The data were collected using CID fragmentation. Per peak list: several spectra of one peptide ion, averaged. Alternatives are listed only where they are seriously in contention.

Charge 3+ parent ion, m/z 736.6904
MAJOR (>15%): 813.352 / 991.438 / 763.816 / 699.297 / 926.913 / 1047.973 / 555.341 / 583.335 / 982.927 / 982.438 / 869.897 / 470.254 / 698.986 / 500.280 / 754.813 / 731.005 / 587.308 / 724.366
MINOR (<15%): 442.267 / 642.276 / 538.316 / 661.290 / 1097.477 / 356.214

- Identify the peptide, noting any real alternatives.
  ILENLVENWDEEHSPEVR
Confidence: confident, 99%

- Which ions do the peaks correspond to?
  b3	356.214
b4	470.254
y4	500.280
a5	555.341
b5	583.335
y5	587.308
y10++	642.276
y16+++	661.290
y17+++	698.986
y11++	699.297
y6	724.366
precursor-NH3+++	731.005
y12-H2O++	754.813
y12++	763.816
y13++	813.352
y14++	869.897
y15++	926.913
y8	982.438
y16-NH3++	982.927
y16++	991.438
y17++	1047.973
y9	1097.477